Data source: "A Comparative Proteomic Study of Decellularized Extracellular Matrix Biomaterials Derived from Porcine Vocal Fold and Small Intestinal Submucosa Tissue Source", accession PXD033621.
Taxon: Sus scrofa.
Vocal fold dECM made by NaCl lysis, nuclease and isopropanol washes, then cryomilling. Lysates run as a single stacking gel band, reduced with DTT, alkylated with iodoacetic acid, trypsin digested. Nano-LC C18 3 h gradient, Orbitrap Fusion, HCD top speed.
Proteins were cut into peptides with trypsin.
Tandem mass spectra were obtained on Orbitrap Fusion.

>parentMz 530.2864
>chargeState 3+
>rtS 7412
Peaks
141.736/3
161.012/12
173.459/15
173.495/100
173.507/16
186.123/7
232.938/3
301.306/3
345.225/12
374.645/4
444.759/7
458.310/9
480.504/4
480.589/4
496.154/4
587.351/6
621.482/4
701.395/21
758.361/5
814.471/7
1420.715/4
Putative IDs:
  NVNFQTAINEILGR	90%
Mods: none
Chemical formula: C69H113N21O22
Calculated monoisotopic mass: 1587.8369 Da
Precursor error: +0.3 ppm
Matched intensity: 25%
Bonds covered: 5 of 13
Neutral mass: 1587.837 Da
Order taken from the database: N1-A7, L12-R14
Identified fragments: 186.123 [a2], 345.225 [y3], 458.310 [y4], 587.351 [y5], 701.395 [y6], 814.471 [y7]